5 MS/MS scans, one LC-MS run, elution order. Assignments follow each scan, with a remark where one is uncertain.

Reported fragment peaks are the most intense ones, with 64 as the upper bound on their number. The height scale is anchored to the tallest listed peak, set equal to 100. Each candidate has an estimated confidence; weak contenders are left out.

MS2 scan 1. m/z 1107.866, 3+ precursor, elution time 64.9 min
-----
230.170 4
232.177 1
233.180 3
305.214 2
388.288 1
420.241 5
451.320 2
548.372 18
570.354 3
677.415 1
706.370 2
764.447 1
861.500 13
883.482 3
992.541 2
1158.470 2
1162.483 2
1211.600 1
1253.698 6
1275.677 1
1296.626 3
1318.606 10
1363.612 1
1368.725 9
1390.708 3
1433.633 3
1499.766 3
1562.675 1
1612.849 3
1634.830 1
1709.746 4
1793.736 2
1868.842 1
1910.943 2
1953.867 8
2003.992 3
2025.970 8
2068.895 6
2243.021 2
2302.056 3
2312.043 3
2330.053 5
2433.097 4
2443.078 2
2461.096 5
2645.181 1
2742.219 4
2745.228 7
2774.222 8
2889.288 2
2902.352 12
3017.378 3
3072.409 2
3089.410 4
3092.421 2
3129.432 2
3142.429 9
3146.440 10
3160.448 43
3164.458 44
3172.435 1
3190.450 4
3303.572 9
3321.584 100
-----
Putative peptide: (tmtpro)-DSAQK(tmtpro)DDMIFEDC(cam)GSMPSEPK(tmtpro) plus a sodium ion in place of a proton (+21.982 Da), site not determined (good, 90%)
Species: Rattus norvegicus
Labelled peaks:
305.21,whole tag
420.24,b1+
451.32,y1+
548.37,y2+
677.42,y3+
706.37,b4+
764.45,y4+
861.50,y5+
992.54,y6+
1253.70,b6+
1296.63,y9+
1368.73,b7+
1433.63,y10+
1499.77,b8+
1562.68,y11+
1612.85,b9+
1709.75,y12+
1953.87,y14+
2025.97,b12+
2068.90,y15+
2243.02,b14+
2302.06,a15+
2312.04,b15-H2O+
2330.05,b15+
2433.10,a16+
2443.08,b16-H2O+
2461.10,b16+
2645.18,b18+
2774.22,b19+
2902.35,y20+
3321.58,prec+

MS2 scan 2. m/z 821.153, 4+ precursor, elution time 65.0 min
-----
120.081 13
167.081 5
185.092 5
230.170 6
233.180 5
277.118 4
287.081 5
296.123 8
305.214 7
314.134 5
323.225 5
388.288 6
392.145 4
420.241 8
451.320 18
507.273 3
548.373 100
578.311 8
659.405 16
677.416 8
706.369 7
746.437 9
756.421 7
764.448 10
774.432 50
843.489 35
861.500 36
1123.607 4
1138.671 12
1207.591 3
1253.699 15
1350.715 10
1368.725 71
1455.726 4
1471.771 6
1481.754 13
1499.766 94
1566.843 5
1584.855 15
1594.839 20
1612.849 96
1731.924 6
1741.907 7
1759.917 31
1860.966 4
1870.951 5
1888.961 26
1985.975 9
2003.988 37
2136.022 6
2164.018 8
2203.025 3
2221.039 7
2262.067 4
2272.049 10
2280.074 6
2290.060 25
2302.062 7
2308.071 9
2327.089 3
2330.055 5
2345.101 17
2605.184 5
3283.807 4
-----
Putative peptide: (tmtpro)-DSAQK(tmtpro)DDMIFEDC(cam)GS(-h2o)MPSEPK(tmtpro) (fair, 70%); alternatively (tmtpro)-DSAQK(tmtpro)DDMIFED(-h2o)C(cam)GSMPSEPK(tmtpro) (speculative, 10%)
Labelled peaks (first sequence):
120.08,immonium F
167.08,int. PS-H2O
185.09,int. PS
277.12,int. FE
287.08,int. C(cam)GS(-h2o)
296.12,int. PSE-H2O
305.21,whole tag
314.13,int. PSE
392.15,int. FED
420.24,b1+
451.32,y1+
507.27,b2+
548.37,y2+
578.31,b3+
659.41,y3-H2O+
677.42,y3+
706.37,b4+
746.44,y4-H2O+
764.45,y4+
843.49,y5-H2O+
861.50,y5+
1138.67,b5+
1253.70,b6+
1350.72,b7-H2O+
1368.73,b7+
1471.77,a8+
1481.75,b8-H2O+
1499.77,b8+
1584.86,a9+
1594.84,b9-H2O+
1612.85,b9+
1731.92,a10+
1741.91,b10-H2O+
1759.92,b10+
1860.97,a11+
1870.95,b11-H2O+
1888.96,b11+
1985.98,b12-H2O+
2003.99,b12+
2136.02,a13+
2164.02,b13+
2203.03,b14-H2O+
2221.04,b14+
2262.07,a15+
2272.05,b15-H2O+
2290.06,b15+
2605.18,b18+

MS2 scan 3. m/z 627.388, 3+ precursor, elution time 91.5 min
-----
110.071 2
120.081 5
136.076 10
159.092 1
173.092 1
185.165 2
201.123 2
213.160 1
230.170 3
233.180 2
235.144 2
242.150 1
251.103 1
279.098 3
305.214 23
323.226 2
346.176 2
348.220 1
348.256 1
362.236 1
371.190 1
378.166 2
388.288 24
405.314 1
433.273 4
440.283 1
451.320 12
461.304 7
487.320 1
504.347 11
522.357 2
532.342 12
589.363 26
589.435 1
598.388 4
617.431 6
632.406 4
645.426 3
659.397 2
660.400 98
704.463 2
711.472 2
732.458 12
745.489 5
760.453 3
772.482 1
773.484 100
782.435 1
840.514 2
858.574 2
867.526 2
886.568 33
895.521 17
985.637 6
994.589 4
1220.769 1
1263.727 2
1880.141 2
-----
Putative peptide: no peptide assigned

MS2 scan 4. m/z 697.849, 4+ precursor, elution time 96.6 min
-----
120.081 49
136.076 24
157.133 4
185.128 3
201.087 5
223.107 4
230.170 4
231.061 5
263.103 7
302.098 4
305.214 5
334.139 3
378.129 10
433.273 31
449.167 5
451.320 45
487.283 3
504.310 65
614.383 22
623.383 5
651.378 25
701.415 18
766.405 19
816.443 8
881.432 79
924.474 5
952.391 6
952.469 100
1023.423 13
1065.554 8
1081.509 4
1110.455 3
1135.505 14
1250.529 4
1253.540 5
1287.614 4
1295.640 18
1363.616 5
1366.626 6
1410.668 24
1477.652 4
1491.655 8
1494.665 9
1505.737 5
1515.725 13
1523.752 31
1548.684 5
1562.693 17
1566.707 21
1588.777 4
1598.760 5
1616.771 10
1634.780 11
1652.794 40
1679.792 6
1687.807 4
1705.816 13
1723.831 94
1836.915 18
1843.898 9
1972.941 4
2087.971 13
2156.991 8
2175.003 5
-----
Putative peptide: (tmtpro)-QAFDDAIAELDTLNEDSYK(tmtpro) with a sodium ion in place of a proton (+21.982 Da); the site is not settled (good, 90%)
Species: Rattus norvegicus
Labelled peaks:
120.08,immonium F
136.08,immonium Y
157.13,int. AI-CO
185.13,int. AI
201.09,int. AE
231.06,int. DD
263.10,int. FD
302.10,int. DDA
305.21,whole tag
334.14,int. AFD
378.13,int. FDD
433.27,b1+
449.17,int. AFDD
451.32,y1+
487.28,b2-NH3+
504.31,b2+
614.38,y2+
623.38,a3+
651.38,b3+
701.42,y3+
766.41,b4+
816.44,y4+
881.43,b5+
924.47,a6+
952.47,b6+
1065.55,b7+
1410.67,y9+
1505.74,y10-H2O+
1515.73,b11+
1523.75,y10+
1588.78,a12+
1598.76,b12-H2O+
1616.77,b12+
1634.78,y11-H2O+
1652.79,y11+
1705.82,y12-H2O+
1723.83,y12+
1836.92,y13+
1843.90,b14+
1972.94,b15+
2087.97,b16+
2156.99,b17-H2O+
2175.00,b17+

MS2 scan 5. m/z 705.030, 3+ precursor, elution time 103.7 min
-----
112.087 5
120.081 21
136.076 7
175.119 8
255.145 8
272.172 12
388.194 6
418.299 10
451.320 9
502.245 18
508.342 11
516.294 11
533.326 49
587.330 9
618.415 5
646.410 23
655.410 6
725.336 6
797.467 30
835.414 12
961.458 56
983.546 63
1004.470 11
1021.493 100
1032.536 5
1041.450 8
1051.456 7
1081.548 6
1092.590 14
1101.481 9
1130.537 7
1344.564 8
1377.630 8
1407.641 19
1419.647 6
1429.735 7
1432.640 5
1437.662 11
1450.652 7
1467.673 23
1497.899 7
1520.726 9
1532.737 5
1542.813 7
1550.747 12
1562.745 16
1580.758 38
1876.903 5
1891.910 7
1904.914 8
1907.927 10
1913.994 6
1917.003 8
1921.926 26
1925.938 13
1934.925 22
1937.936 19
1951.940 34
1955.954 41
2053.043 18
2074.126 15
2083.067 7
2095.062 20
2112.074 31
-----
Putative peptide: (tmtpro)-IDIPSFDWPIAPFPR with a calcium ion in place of two protons (+37.947 Da) (unlocalised) (good, 90%)
Species: Rattus norvegicus
Labelled peaks:
112.09,immonium R-NH3
120.08,immonium F
175.12,y1+
255.15,y2-NH3+
272.17,y2+
418.30,b1+
516.29,y4+
533.33,b2+
587.33,y5+
618.42,a3+
646.41,b3+
725.34,y12-H2O++
797.47,y7+
983.55,y8+
1130.54,b7+
1450.65,y12-NH3+
1467.67,y12+
1562.75,y13-H2O+
1580.76,y13+

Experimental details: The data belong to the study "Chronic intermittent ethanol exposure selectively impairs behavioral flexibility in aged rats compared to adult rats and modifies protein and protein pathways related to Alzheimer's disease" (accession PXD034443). Biological source: Rattus norvegicus. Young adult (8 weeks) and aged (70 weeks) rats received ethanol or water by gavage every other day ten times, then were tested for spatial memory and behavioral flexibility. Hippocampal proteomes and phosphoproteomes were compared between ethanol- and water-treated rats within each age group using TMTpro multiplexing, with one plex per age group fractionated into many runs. Experimental condition: material: hippocampus; time: aged (70 weeks old at start); tmt mix: ethanol gavage and water gavage rats; fraction: 15. The peptides result from digestion with trypsin. The measurements were made on Q Exactive HF.